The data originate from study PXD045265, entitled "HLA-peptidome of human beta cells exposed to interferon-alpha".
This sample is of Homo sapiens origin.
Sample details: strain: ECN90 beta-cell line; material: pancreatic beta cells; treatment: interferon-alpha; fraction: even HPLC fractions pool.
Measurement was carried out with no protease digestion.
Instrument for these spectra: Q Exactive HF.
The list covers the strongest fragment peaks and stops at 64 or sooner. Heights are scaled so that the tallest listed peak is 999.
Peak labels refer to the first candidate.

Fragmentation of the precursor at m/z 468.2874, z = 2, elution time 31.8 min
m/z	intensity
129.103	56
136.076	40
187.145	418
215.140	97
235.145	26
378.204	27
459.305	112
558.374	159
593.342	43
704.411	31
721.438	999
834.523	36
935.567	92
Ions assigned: [(721.438, "y6"), (187.145, "a2"), (558.374, "y5"), (459.305, "y4"), (215.140, "b2"), (935.567, "prec"), (129.103, "y1-H2O"), (136.076, "immonium Y"), (834.523, "y7"), (704.411, "y6-NH3"), (378.204, "b3")]
Peptide candidates:
1) TIYVGRVK [0.99]
Modifications: none; Elemental formula: C43H74N12O11; Theoretical neutral mass: 934.5600 Da; Precursor mass error: +0.3 ppm; Explained intensity: 97%; Cleavages seen: 4 of 7; Species: Homo sapiens